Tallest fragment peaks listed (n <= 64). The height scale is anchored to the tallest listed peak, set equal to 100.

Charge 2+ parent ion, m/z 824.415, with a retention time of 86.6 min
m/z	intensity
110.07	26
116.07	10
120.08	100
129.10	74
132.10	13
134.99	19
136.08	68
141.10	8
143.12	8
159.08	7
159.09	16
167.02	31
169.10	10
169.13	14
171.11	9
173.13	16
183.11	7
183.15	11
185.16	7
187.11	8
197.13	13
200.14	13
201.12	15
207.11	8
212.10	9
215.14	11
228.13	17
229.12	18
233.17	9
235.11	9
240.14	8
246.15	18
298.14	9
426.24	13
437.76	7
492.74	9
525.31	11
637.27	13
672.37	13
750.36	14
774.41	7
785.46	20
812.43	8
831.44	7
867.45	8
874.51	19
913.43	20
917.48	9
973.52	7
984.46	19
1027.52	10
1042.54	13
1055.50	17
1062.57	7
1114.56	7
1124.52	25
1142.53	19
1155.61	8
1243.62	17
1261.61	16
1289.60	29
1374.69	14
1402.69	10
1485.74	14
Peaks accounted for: 120.08 = imm. F | 132.10 = y1 | 136.08 = imm. Y | 228.13 = y2-18 | 229.12 = y2-17 | 246.15 = y2 | 492.74 = b8^2 | 637.27 = b5 | 750.36 = b6 | 913.43 = b7 | 984.46 = b8 | 1055.50 = b9 | 1124.52 = b10-18 | 1142.53 = b10 | 1261.61 = a11 | 1289.60 = b11 | 1374.69 = a12 | 1402.69 = b12
Peptide call: MRYADLYAASFINL (confident, 99%)
Matched intensity: 43%; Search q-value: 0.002; Protein: Cytosolic purine 5'-nucleotidase (NT5C2, P49902); Protein's organism: Homo sapiens

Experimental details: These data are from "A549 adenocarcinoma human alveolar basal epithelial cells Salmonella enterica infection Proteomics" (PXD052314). The study's record names Escherichia coli and Homo sapiens. Recorded for this sample: strain: A549; material: cells. Protease: none. Fragmentation by HCD; spectra measured on Orbitrap Exploris 480.